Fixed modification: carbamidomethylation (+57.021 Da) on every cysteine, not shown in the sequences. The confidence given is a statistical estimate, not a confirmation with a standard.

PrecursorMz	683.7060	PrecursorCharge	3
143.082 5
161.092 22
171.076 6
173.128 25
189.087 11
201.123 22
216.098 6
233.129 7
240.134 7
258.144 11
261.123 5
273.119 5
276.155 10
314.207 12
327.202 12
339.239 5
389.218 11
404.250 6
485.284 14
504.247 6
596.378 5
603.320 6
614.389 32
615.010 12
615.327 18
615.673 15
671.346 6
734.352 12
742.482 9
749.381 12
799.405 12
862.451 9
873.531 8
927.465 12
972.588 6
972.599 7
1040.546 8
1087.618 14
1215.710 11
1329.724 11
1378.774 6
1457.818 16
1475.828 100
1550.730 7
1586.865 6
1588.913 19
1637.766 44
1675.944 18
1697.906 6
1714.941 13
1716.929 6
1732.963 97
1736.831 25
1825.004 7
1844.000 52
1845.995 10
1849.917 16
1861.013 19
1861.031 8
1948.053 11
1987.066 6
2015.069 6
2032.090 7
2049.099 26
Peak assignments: 276.16 is y2, 404.25 is y3, 614.39 is y5, 742.48 is y6, 873.53 is y7, 972.59 is y8, 1087.62 is y9, 1215.71 is y10, 1378.77 is y11, 1475.83 is y12, 1588.91 is y13, 1675.94 is y14, 1732.96 is y15, 1861.03 is y16, 1948.05 is y17, 189.09 is b2, 258.14 is y2-H2O, 596.38 is y5-H2O, 1457.82 is y12-H2O, 1714.94 is y15-H2O, 1844.00 is y16-NH3, 171.08 is b2-H2O, 161.09 is a2, 2049.10 is parent, 173.13 is int(SL-CO), 201.12 is int(SL), 216.10 is int(SQ), 233.13 is int(PY-CO), 261.12 is int(PY), 273.12 is int(SQG), 339.24 is int(KPL), 389.22 is int(PYK), 504.25 is int(PYKD), 734.35 is int(PYKDVM)
Best candidate: TSQGSLPYKDVMKPLKEK (almost certain, 99%)
Molecular formula: C91H153N23O28S; Error: -0.7 ppm; Matched intensity: 65%; Bonds covered: 15 of 17; Measured neutral mass: 2048.096 Da; Residues the ladder does not order: P14-L15, E17-K18

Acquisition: Taxonomy: Nematostella vectensis. enzyme=trypsin. Mass spectrometer: Q Exactive. Charge deconvolution was applied to those fragments whose charge was readable.